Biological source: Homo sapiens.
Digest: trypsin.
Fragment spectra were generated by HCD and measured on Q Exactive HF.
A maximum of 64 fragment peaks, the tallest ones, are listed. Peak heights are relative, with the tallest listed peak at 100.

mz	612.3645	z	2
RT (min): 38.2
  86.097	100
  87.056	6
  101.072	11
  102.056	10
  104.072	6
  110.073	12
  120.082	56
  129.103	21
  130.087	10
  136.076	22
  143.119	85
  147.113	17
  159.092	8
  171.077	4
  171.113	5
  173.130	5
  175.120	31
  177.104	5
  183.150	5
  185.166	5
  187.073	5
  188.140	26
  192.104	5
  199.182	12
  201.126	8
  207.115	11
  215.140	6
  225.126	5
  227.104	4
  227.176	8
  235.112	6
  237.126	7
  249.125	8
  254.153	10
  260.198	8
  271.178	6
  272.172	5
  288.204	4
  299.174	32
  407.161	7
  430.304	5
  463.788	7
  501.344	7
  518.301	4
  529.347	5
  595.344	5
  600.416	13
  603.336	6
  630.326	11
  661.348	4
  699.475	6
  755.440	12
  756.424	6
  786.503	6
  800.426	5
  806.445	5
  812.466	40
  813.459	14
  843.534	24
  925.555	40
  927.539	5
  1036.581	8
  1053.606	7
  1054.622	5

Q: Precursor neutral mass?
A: (m/z − 1.00728) × 2 = 1222.714 Da.

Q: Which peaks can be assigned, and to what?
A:
immonium L/I 86.097
immonium Q 101.072
immonium E 102.056
a1 143.119
b1 171.113
y1 175.120
int. IL-28 199.182
int. PE 227.104
int. IL 227.176
a2 271.178
b2 299.174
y9-18^2+ 518.301
y4 529.347
y6 755.440
y7 812.466
y8 925.555
y9-17 1036.581
y9 1053.606

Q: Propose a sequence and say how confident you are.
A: [+57.0215]-LQLGPEILQR
Estimated confidence: 85%

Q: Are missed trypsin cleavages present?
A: None.